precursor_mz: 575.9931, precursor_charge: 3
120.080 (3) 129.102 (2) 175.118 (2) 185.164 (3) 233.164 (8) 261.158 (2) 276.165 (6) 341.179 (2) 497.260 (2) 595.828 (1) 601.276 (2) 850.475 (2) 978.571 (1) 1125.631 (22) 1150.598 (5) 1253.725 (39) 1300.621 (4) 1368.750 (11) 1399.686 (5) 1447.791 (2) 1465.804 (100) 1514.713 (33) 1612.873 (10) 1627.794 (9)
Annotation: 175.118: y1 | 276.165: y2 | 1125.631: y10 | 1253.725: y11 | 1368.750: y12 | 1465.804: y13 | 1612.873: y14 | 261.158: b2 | 1447.791: y13-H2O | 341.179: b6-NH3²⁺ | 233.164: a2 | 120.080: Imm-F
Peptide candidates:
- IFPDKPVTVRPAETR - 99%
Mods: none | Theoretical neutral mass: 1724.9574 Da | Share of listed intensity explained: 75% | Cleavages seen: 7 of 14 | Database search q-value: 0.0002 | Taxon: Arabidopsis thaliana | Order taken from the database: P6-E13

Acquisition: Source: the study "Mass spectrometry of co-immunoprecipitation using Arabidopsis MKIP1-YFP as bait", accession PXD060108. The sample material stems from Arabidopsis thaliana. Conditions of this sample: strain: Col-0; extract: anti-YFP co-immunoprecipitate. Digestion enzyme: trypsin. The experiment used Q Exactive as its mass spectrometer. Peaks come from MaxQuant's processed lists, in which most multiply charged fragments are given as 1+.